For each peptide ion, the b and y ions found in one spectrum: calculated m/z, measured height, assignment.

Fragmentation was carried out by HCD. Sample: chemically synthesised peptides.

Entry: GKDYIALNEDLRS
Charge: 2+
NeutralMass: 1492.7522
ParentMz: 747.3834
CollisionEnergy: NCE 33
mass: [186.124,262.151,301.151,375.235,464.214,490.262,560.269,577.298,619.305,648.335,694.862,718.873,733.348,761.419,846.432,917.469,1030.553,1119.532,1193.616,1308.643]
rel: [31.01,5.00,38.99,62.01,25.00,8.00,1.00,11.00,7.00,8.00,1.00,2.00,26.00,3.00,34.01,100.00,38.99,2.00,22.00,28.00]
annotation: ["b2","y2","b3","y3","b4","y4","b10^2","b5","y5","b6","b12^2","y12^2","y6","b7","y7","y8","y9","b10","y10","y11"]

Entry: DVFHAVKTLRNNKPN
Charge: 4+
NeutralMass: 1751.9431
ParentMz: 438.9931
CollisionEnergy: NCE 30
mass: [133.061,215.103,230.114,358.208,418.914,428.243,464.600,478.767,499.230,508.620,513.623,540.970,542.815,546.646,570.267,584.335,592.349,627.867,669.336,696.397,956.527]
rel: [3.00,11.00,37.01,1.00,3.00,4.00,73.00,14.00,2.00,9.00,100.00,2.00,12.00,6.00,3.00,2.00,11.00,48.00,1.00,4.00,2.00]
annotation: ["y1","b2","y2","y3","y11^3","y7^2","y12^3","y8^2","b4","b13^3","y13^3","b14^3","y9^2","y14^3","b5","b10^2","y10^2","y11^2","b6","y12^2","y8"]

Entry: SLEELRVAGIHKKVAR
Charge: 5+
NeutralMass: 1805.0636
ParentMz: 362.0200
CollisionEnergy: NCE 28
mass: [175.119,201.123,237.163,246.156,246.829,284.524,301.211,303.531,327.210,345.224,360.233,369.740,412.267,426.282,449.753,449.961,454.793,473.319,490.312,492.976,535.990,539.846,601.414,738.473]
rel: [12.00,12.00,1.00,9.00,4.00,2.00,11.00,4.00,5.00,18.99,2.00,62.99,68.02,7.00,4.00,71.00,100.00,50.00,66.02,60.99,75.98,16.00,37.01,7.00]
annotation: ["y1","b2","y4^2","y2","y6^3","y7^3","y5^2","y8^3","y9^3","y3","y10^3","y6^2","y11^3","y7^2","b8^2","y12^3","y8^2","y4","y9^2","y13^3","y14^3","y10^2","y5","y6"]

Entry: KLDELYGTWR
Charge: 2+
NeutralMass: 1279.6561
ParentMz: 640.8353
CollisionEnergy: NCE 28
mass: [175.119,242.186,357.213,361.198,462.246,486.256,519.267,599.340,682.331,762.403,795.415,819.425,920.472,924.457,1039.484,1106.552,1152.568]
rel: [11.00,14.00,17.00,4.00,4.00,6.00,29.00,11.00,54.00,8.00,31.01,2.00,3.00,33.01,100.00,2.00,62.99]
annotation: ["y1","b2","b3","y2","y3","b4","y4","b5","y5","b6","y6","b7","b8","y7","y8","b9","y9"]

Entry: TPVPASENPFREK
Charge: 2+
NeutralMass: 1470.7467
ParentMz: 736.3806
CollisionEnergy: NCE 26
mass: [199.108,298.176,395.229,466.266,503.751,587.796,637.330,663.328,676.378,682.341,685.857,790.421,796.384,919.463,1006.495,1077.532,1174.585,1273.654]
rel: [20.00,36.01,2.00,2.00,1.00,100.00,26.00,2.00,6.00,2.00,10.00,5.00,2.00,3.00,5.00,5.00,70.02,5.00]
annotation: ["b2","b3","b4","b5","y8^2","y10^2","y11^2","b12^2","y5","b7","y12^2","y6","b8","y7","y8","y9","y10","y11"]

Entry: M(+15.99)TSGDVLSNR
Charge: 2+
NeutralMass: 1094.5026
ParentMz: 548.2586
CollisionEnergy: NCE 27
mass: [175.119,249.090,289.162,336.122,376.194,393.144,424.217,489.278,508.171,588.346,607.239,703.373,720.323,760.395,847.427,948.474]
rel: [4.00,71.00,8.00,7.00,45.00,2.00,1.00,56.01,8.00,29.00,5.00,14.00,3.00,58.01,100.00,18.01]
annotation: ["y1","b2","y2","b3","y3","b4","y8^2","y4","b5","y5","b6","y6","b7","y7","y8","y9"]

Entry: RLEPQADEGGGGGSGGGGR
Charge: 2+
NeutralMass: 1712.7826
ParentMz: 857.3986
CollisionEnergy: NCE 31
mass: [175.119,232.140,270.192,289.162,346.183,399.235,403.205,490.237,547.258,604.280,624.346,658.285,661.301,695.383,718.323,775.344,810.410,904.387,939.453,996.474,1019.414,1053.496,1090.451,1110.517,1167.539,1218.509,1224.560,1311.592,1315.562,1368.614,1425.635,1444.605,1482.657,1539.678,1557.689]
rel: [10.39,2.60,10.39,2.60,2.60,75.34,5.19,3.90,2.60,2.60,7.79,10.39,3.90,10.39,2.60,37.67,92.19,100.00,27.27,3.90,9.09,5.19,9.09,6.49,6.49,2.60,6.49,6.49,55.86,5.19,3.90,7.79,3.90,7.79,12.99]
annotation: ["y1","y2","b2","y3","y4","b3","y5","y6","y7","y8","b5","y16^2","y9","b6","y10","y11","b7","y12","b8","b9","y13","b10","y14","b11","b12","y15","b13","b14","y16","b15","b16","y17","b17","b18","y18"]